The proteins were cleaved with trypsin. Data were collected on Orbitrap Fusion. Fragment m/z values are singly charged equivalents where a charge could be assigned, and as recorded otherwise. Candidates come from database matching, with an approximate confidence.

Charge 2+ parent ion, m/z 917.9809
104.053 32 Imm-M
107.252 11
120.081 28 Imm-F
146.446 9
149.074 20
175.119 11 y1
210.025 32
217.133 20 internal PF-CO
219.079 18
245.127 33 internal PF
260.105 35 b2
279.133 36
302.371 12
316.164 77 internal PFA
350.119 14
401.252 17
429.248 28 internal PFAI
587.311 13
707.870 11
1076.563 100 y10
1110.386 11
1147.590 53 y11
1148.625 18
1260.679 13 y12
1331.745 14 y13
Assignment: MQPFAIAPSILSADFAR
Probability correct: 0.90
Elemental formula: C84H131N21O23S
Monoisotopic mass: 1833.9447 Da
Explained intensity: 67%
Backbone bonds with an ion: 6 of 16
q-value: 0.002
Observed mass: 1833.947 Da